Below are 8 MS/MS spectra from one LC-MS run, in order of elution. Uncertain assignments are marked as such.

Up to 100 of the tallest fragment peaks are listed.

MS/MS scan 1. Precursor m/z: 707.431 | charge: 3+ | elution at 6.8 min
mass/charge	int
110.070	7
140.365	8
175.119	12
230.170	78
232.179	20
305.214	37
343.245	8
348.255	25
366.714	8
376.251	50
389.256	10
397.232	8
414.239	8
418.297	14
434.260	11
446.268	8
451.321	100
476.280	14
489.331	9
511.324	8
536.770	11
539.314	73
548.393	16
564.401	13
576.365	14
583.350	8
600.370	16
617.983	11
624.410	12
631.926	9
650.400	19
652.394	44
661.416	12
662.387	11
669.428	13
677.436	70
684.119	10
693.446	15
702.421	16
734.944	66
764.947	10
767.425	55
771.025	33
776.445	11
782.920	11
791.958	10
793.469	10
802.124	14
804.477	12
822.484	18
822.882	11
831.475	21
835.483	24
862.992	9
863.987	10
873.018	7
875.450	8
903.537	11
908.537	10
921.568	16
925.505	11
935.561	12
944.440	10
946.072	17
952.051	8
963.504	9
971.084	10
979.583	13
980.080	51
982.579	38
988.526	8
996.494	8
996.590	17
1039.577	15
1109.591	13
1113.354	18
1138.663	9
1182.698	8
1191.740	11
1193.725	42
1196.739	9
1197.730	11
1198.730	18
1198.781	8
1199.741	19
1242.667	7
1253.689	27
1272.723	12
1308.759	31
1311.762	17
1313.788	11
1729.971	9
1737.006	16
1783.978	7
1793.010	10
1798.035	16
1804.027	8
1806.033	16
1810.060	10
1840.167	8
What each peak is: 451.321 -> y1 +K[+304.2071] | 564.401 -> y2 +L | 693.446 -> y3 +E | 822.484 -> y4 +E | 921.568 -> y5 +V | 677.436 -> y6(2+) +K[+304.2071] | 734.944 -> y7(2+) +N[+0.9840] | 873.018 -> y9(2+) +YI | 376.251 -> b1 +[+304.2071]-A | 539.314 -> b2 +Y | 652.394 -> b3 +I | 767.425 -> b4 +N[+0.9840] | 1199.741 -> b5 +K[+304.2071] | 600.370 -> b5(2+) | 835.483 -> b9(2+) | 804.477 -> y4-18 | 903.537 -> y5-18 | 1182.698 -> b5-17 | 348.255 -> a1 | 511.324 -> a2 | 624.410 -> a3 | 661.416 -> internal-IN[+0.9840]K[+304.2071] | 776.445 -> internal-N[+0.9840]K[+304.2071]VE | 305.214 -> whole tag
ID: [+304.2071]-AYIN[+0.9840]K[+304.2071]VEELK[+304.2071]
Confidence in the match: 99%
Mods: a TMTpro tag on the N-terminus, deamidation on N4, a TMTpro tag on K5 and a TMTpro tag on K10 | From protein: Acyl-CoA-binding protein (DBI, P07108) | Stretches of unproven order: none

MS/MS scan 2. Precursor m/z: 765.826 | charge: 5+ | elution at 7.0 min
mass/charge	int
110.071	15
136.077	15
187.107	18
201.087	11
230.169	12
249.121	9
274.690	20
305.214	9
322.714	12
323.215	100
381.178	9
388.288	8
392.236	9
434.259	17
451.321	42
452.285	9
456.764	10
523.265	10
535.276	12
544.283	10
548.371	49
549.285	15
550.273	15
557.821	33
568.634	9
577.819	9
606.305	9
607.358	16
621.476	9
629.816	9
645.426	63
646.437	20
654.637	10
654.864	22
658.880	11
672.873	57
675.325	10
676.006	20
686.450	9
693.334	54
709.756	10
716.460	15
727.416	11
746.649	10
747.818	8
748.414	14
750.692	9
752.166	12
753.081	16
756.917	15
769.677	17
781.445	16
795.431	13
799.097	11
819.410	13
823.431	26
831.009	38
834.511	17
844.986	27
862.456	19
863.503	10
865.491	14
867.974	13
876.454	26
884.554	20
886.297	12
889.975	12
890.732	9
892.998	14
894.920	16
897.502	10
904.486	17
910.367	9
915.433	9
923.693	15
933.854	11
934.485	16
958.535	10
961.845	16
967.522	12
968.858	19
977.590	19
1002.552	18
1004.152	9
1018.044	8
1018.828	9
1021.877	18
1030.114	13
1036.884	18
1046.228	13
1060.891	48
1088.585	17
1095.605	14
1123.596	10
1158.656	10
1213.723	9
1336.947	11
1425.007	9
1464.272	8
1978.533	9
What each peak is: 451.321 -> y1 +K[+304.2071] | 548.371 -> y2 +P | 274.690 -> y2(2+) | 645.426 -> y3 +P | 323.215 -> y3(2+) | 716.460 -> y4 +A | 884.554 -> y6 +PA | 434.259 -> b1 +[+304.2071]-E | 549.285 -> b2 +D | 606.305 -> b3 +G | 693.334 -> b4 +S | 934.485 -> b6 +LQ | 819.410 -> b13(2+) | 834.511 -> y11-17(2+) | 675.325 -> b4-18 | 381.178 -> internal-PDPA | 686.450 -> internal-PVGK[+304.2071] | 110.071 -> Imm-H | 136.077 -> Imm-Y | 305.214 -> whole tag
ID: [+304.2071]-EDGSLQGPIGNQHIYQPVGK[+304.2071]PDPAAPPK[+304.2071] picked at isotope +2
Confidence in the match: 90%
Mods: a TMTpro tag on the N-terminus, a TMTpro tag on K20 and a TMTpro tag on K28 | From protein: Focal adhesion kinase 1 (PTK2, Q05397) | Stretches of unproven order: L5-Q6, G7-H13, I14-D22, P23-A24

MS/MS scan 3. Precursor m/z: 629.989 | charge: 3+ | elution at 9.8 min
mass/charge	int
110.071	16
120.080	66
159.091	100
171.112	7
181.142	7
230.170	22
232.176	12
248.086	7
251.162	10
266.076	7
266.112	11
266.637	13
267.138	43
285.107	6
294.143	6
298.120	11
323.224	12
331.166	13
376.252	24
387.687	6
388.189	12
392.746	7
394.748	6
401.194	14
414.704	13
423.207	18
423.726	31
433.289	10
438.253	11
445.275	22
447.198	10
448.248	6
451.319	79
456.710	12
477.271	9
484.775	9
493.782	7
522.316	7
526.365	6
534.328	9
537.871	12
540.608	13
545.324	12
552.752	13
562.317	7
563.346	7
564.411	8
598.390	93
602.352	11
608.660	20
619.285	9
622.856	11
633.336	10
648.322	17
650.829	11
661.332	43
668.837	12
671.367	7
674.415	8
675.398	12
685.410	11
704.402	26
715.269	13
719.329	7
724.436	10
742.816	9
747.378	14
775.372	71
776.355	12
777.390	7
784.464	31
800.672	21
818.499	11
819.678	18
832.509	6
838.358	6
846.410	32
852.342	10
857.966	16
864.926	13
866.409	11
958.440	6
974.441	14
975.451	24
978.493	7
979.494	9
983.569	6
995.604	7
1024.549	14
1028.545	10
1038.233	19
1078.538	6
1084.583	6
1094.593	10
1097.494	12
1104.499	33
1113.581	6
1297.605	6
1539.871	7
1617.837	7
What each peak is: 451.319 -> y1 +K[+304.2071] | 598.390 -> y2 +F | 784.464 -> y3 +W | 1113.581 -> y6 +AEE | 661.332 -> b3 +[+304.2071]-N[-17.0265]MQ | 775.372 -> b4 +N | 846.410 -> b5 +A | 975.451 -> b6 +E | 1104.499 -> b7 +E | 448.248 -> y4-18(2+) | 1024.549 -> y5-18 | 958.440 -> b6-17 | 633.336 -> a3 | 747.378 -> a4 | 120.080 -> Imm-F | 159.091 -> Imm-W
ID: [+304.2071]-N[-17.0265]MQNAEEWFK[+304.2071]
Confidence in the match: 50%
Other candidates: [+304.2071]-NMQ[-17.0265]NAEEWFK[+304.2071] - 20%

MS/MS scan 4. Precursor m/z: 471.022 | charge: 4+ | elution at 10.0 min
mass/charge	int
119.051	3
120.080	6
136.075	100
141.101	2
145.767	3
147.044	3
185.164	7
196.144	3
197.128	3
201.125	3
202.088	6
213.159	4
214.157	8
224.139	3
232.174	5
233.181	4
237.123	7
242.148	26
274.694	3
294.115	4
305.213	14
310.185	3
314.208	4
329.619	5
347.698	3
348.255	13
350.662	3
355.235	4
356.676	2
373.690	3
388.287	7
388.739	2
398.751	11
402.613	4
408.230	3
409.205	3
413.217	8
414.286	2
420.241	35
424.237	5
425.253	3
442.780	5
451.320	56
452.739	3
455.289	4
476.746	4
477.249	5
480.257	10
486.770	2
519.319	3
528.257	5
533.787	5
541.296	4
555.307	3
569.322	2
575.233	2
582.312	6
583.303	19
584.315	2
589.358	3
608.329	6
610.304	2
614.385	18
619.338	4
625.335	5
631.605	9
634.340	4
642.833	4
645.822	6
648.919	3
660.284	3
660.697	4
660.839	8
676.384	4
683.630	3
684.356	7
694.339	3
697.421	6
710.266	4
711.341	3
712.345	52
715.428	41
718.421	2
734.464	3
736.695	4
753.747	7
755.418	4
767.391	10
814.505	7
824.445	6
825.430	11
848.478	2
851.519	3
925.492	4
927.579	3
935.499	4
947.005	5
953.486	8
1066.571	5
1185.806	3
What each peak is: 451.320 -> y1 +K[+304.2071] | 614.385 -> y2 +Y | 715.428 -> y3 +T | 814.505 -> y4 +V | 927.579 -> y5 +L | 420.241 -> b1 +[+304.2071]-D | 583.303 -> b2 +Y | 712.345 -> b3 +E | 825.430 -> b4 +L | 953.486 -> b5 +Q | 1066.571 -> b6 +L | 697.421 -> y3-18 | 398.751 -> y4-18(2+) | 455.289 -> y5-18(2+) | 519.319 -> y6-18(2+) | 694.339 -> b3-18 | 555.307 -> a2 | 684.356 -> a3 | 925.492 -> a5 | 185.164 -> internal-LV-28 | 201.125 -> internal-VT | 213.159 -> internal-LV | 214.157 -> internal-LQ-28 | 242.148 -> internal-LQ | 314.208 -> internal-LVT | 355.235 -> internal-LQL | 136.075 -> Imm-Y | 305.213 -> whole tag
ID: [+304.2071]-DYELQLVTYK[+304.2071] picked at isotope +1
Confidence in the match: 99%
Mods: a TMTpro tag on the N-terminus and a TMTpro tag on K10 | From protein: Plectin (PLEC, Q15149) | Stretches of unproven order: none

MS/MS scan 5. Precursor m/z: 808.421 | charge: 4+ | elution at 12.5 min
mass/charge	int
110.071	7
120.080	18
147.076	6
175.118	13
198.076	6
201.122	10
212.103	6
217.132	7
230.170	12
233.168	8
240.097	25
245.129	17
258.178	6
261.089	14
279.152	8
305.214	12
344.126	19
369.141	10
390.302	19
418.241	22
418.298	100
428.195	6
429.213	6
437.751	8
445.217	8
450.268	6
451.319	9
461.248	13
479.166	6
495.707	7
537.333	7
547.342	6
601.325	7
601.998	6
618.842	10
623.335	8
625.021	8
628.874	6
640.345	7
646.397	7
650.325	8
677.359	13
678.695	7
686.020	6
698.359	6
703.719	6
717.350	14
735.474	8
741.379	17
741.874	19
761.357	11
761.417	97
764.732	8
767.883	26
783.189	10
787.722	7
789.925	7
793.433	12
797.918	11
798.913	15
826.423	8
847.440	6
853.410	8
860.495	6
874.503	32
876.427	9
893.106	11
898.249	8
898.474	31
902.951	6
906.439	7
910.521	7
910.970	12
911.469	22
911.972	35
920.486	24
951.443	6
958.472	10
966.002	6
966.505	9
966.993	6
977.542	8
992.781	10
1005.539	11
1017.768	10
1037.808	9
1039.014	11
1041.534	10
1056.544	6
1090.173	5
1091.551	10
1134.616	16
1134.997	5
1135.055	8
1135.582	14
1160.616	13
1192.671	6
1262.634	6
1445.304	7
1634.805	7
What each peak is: 175.118 -> y1 +R | 418.298 -> b1 +[+304.2071]-I | 646.397 -> b3 +PM | 761.417 -> b4 +D | 874.503 -> b5 +I | 1005.539 -> b6 +M | 1262.634 -> b8 +EQ | 1634.805 -> b11 +QPF | 910.970 -> y13-17(2+) | 390.302 -> a1 | 977.542 -> a6 | 344.126 -> internal-PMD | 120.080 -> Imm-F | 305.214 -> whole tag | 911.469 -> y13-17(2+) 13C | 911.972 -> y13-17(2+) 13C2
ID: [+304.2071]-IPMDIMEQQPFLSDSK[+304.2071]PSDRER picked at isotope +3
Confidence in the match: 45%
Other candidates: [+304.2071]-IPMDIMEQQ[+0.9840]PFLSDSK[+304.2071]PSDRER picked at isotope +2 - 25%; [+304.2071]-IPMDIMEQ[+0.9840]QPFLSDSK[+304.2071]PSDRER picked at isotope +2 - 10%

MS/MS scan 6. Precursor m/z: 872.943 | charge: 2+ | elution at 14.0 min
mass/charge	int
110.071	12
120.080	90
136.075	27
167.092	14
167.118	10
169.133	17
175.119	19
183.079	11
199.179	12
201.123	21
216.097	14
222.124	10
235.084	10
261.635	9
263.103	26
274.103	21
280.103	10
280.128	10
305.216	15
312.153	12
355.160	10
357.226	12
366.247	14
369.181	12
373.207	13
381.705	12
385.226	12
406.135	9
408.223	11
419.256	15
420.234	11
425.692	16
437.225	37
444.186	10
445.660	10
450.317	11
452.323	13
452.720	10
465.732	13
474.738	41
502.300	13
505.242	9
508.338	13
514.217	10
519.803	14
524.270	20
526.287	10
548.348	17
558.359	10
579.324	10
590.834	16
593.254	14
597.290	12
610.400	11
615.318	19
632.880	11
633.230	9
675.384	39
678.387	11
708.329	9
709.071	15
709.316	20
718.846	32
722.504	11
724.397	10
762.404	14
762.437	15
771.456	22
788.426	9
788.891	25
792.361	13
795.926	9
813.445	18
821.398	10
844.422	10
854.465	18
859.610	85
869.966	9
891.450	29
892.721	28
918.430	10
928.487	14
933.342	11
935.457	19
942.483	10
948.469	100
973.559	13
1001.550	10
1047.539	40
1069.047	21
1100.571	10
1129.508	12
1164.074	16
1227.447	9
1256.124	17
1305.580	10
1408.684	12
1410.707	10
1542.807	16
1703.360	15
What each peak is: 280.128 -> y2 +FN | 419.256 -> b1 +[+304.2071]-N | 762.404 -> b5 | 891.450 -> b6 +E | 948.469 -> b7 +G | 1047.539 -> b8 +V | 263.103 -> y2-17 | 274.103 -> internal-SEG | 120.080 -> Imm-F | 305.216 -> whole tag
ID: [+304.2071]-NNAASEGVLASFFN
Confidence in the match: 99%
Mods: a TMTpro tag on the N-terminus | From protein: Cytoplasmic dynein 1 light intermediate chain 2 (DYNC1LI2, O43237) | Cleavage: one end was not made by the enzyme | Stretches of unproven order: N2-S5, L9-F12, F13-N14

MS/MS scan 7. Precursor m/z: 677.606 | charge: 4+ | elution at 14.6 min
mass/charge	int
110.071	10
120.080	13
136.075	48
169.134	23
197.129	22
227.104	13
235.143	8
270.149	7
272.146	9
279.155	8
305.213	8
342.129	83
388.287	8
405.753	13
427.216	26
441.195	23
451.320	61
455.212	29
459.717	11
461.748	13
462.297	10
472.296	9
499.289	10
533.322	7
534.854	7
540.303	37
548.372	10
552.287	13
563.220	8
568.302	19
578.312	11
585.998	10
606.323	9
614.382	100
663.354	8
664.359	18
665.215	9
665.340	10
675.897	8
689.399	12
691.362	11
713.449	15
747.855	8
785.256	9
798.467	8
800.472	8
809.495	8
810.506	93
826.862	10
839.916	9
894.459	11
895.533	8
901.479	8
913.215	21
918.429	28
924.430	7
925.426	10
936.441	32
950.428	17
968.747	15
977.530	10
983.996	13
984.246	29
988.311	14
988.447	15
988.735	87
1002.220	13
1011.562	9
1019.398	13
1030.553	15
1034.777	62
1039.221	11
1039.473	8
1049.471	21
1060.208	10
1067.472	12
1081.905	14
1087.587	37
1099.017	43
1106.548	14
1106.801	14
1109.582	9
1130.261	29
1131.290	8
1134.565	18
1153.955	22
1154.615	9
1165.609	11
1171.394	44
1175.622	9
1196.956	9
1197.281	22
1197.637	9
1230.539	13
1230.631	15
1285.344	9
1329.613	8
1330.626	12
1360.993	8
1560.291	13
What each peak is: 451.320 -> y1 +K[+304.2071] | 614.382 -> y2 +Y | 713.449 -> y3 +V | 810.506 -> y4 +P | 405.753 -> y4(2+) | 462.297 -> y5(2+) +L | 689.399 -> y9(2+) | 606.323 -> b2 +[+304.2071]-WD | 663.354 -> b3 +G | 936.441 -> b6 +EGS | 1067.472 -> b7 +M | 1230.539 -> b8 +Y | 1329.613 -> b9 +V | 918.429 -> b6-18 | 1049.471 -> b7-18 | 342.129 -> internal-PED | 441.195 -> internal-VPED | 455.212 -> internal-PEDL | 136.075 -> Imm-Y | 305.213 -> whole tag | 664.359 -> b3 13C | 1330.626 -> b9 13C
ID: [+304.2071]-WDGEGSMYVPEDLLPVYK[+304.2071] picked at isotope +1
Confidence in the match: 99%
Mods: a TMTpro tag on the N-terminus and a TMTpro tag on K18 | From protein: Pyridoxal kinase (PDXK, O00764) | Stretches of unproven order: W1-D2, E4-S6, P10-L13

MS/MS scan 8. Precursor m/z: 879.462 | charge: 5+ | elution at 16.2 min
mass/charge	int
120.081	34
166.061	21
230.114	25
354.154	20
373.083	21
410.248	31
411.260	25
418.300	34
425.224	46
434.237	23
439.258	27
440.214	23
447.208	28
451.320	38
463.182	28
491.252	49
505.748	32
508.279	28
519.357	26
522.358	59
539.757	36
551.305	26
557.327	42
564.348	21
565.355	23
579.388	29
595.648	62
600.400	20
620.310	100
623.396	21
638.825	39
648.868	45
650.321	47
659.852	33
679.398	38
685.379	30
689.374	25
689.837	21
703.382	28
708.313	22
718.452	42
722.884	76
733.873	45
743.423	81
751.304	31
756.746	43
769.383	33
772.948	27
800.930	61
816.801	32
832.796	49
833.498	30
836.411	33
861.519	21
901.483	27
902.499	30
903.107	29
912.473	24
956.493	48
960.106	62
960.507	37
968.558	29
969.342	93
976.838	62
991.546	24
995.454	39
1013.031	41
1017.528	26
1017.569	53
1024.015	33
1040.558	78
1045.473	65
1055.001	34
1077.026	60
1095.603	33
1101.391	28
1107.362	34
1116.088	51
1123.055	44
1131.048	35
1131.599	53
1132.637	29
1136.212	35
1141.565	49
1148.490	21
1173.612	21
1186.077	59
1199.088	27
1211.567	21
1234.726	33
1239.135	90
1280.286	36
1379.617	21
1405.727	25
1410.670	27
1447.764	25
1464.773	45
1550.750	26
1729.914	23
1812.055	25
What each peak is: 451.320 -> y1 +K[+304.2071] | 522.358 -> y2 +A | 743.423 -> y10(2+) | 800.930 -> y11(2+) +D | 960.507 -> y14(2+) +GDF | 418.300 -> b1 +[+304.2071]-L | 1464.773 -> b11 | 901.483 -> b14(2+) +ISH | 1729.914 -> y12-18 | 1447.764 -> b11-17 | 120.081 -> Imm-F
ID: [+304.2071]-LTC[+57.0215]NDTSAALLISHIVQSEIGDFDEALDREHLAK[+304.2071] picked at isotope +3
Confidence in the match: 55%

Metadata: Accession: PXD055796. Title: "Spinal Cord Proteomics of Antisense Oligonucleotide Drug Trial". Organism(s): Homo sapiens. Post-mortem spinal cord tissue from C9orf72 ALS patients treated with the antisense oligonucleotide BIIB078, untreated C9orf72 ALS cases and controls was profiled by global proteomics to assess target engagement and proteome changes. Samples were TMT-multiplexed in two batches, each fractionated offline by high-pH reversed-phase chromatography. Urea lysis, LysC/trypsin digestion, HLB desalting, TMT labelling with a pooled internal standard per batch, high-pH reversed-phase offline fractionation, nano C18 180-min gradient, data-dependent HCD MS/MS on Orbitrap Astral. Experimental condition: run type: fraction series; material: spinal cord tissue; extract: high-pH reversed-phase peptide fraction; fraction: 87. For digestion, trypsin was used. Spectra from Orbitrap Astral, fragmentation method HCD.